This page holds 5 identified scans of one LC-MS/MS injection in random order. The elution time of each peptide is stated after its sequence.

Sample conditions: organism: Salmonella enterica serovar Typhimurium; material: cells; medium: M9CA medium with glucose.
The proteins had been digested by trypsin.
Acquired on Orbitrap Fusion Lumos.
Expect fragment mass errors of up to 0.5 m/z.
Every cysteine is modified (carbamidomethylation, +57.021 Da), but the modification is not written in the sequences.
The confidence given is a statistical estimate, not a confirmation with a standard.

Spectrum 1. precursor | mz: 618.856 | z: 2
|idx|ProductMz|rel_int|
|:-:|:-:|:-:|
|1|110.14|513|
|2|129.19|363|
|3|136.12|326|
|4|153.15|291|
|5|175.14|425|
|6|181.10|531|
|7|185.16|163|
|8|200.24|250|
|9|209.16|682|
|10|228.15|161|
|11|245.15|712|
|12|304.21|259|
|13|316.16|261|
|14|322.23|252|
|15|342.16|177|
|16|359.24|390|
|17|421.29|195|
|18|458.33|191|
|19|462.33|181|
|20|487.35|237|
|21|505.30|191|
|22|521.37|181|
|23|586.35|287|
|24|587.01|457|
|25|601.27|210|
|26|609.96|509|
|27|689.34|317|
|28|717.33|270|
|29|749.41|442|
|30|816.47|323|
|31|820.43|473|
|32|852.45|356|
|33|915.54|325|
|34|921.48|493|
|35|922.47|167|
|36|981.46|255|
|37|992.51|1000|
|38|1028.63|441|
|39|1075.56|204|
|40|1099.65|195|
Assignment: HALVVGSDVLAR
ID confidence: very high, 99%
Peak annotations: y_1 at 175.14, y_3 at 359.24, y_4 at 458.33, y_7 at 717.33, y_8 at 816.47, y_9 at 915.54, y_10 at 1028.63, y_11 at 1099.65, b_2 at 209.16, b_3 at 322.23, b_4 at 421.29, y_2-H2O at 228.15, y_3-NH3 at 342.16, b_3-H2O at 304.21, a_2 at 181.10, p-H2O 2+ at 609.96
RT (min): 48.3

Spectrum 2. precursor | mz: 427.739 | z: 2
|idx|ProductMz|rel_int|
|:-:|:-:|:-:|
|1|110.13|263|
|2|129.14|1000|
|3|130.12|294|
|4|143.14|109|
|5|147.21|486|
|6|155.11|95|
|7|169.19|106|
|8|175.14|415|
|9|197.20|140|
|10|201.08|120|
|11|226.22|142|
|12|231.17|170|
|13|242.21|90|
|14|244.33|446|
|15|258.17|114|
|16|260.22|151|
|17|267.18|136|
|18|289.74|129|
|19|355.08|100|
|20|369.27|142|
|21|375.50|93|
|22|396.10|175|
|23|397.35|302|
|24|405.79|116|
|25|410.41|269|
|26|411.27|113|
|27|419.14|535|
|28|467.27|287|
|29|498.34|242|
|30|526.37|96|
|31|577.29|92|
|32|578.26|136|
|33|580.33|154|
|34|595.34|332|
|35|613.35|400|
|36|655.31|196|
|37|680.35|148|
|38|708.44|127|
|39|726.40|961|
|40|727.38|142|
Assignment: KAEEHIK
ID confidence: very high, 99%
Peak annotations: y_1 at 147.21, y_2 at 260.22, y_3 at 397.35, y_4 at 526.37, y_5 at 655.31, y_6 at 726.40, b_5 at 595.34, b_6 at 708.44, y_1-H2O at 129.14, y_2-H2O at 242.21, b_5-H2O at 577.29, b_5-NH3 at 578.26, p-H2O 2+ at 419.14, immonium H at 110.13, y_6 isotope at 727.38
RT (min): 26.9

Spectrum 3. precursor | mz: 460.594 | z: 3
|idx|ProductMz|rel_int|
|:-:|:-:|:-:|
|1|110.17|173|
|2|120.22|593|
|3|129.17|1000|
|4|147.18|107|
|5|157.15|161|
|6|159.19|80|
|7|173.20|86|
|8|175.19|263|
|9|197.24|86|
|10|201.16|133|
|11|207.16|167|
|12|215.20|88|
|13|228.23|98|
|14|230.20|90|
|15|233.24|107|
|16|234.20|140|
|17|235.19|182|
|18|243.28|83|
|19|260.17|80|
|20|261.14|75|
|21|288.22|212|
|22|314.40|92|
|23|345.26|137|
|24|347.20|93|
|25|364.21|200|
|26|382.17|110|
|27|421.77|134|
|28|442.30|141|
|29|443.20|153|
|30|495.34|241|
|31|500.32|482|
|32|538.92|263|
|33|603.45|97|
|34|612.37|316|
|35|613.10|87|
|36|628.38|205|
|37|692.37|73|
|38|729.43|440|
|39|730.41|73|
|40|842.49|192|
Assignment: GVFSFLTKPIDR
ID confidence: very high, 99%
Peak annotations: y_1 at 175.19, y_4 at 500.32, y_5 at 628.38, y_6 at 729.43, y_7 at 842.49, y_7 2+ at 421.77, y_8 2+ at 495.34, y_9 2+ at 538.92, y_10 2+ at 612.37, b_2 at 157.15, a_2 at 129.17, b_11 2+ or y_10-H2O 2+ at 603.45, immonium F at 120.22, y_6 isotope at 730.41
RT (min): 79.1

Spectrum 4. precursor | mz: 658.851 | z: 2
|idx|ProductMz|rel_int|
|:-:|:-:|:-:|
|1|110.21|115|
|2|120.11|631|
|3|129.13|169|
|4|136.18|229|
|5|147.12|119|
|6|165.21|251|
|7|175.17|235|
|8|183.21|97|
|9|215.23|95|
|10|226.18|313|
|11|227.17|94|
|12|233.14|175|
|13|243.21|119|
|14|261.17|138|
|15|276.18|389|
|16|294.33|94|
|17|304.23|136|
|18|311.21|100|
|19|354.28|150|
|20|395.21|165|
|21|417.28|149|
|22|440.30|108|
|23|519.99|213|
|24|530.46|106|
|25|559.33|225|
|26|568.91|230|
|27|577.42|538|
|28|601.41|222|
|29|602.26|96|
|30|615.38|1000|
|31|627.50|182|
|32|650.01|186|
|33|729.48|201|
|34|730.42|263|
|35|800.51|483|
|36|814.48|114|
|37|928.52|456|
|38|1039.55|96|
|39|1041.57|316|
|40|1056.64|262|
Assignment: YPQQAQALIER
ID confidence: very high, 99%
Peak annotations: y_1 at 175.17, y_2 at 304.23, y_3 at 417.28, y_4 at 530.46, y_5 at 601.41, y_6 at 729.48, y_7 at 800.51, y_8 at 928.52, y_9 at 1056.64, y_10 2+ at 577.42, b_2 at 261.17, y_9-NH3 at 1039.55, y_9-H2O 2+ at 519.99, b_2-H2O at 243.21, a_2 at 233.14, p-H2O 2+ at 650.01, y_5 isotope at 602.26
RT (min): 52.1

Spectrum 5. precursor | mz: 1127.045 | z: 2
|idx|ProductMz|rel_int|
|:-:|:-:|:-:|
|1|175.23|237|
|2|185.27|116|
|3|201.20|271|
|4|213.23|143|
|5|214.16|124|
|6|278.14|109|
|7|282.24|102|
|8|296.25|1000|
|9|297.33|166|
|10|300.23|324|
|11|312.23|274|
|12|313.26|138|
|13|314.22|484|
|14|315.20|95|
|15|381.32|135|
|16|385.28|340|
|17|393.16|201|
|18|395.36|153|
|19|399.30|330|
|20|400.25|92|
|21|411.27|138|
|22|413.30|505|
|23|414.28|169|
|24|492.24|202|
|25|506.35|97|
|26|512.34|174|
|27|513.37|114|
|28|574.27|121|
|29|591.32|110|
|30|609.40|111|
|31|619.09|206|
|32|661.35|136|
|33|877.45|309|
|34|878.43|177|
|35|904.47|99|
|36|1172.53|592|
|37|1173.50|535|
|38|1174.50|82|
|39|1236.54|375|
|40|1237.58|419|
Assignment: ISLVVNYDIPM[+15.9949]DSESYVHR
ID confidence: very high, 99%
Peak annotations: y_1 at 175.23, y_2 at 312.23, y_3 at 411.27, y_4 at 574.27, y_5 at 661.35, y_7 at 877.45, y_10 at 1236.54, y_10 2+ at 619.09, b_2 at 201.20, b_3 at 314.22, b_4 at 413.30, b_5 at 512.34, b_8 at 904.47, b_3-H2O at 296.25, b_4-H2O at 395.36, b_6-NH3 at 609.40, a_4 at 385.28, b_4 isotope at 414.28, y_7 isotope at 878.43
RT (min): 72.3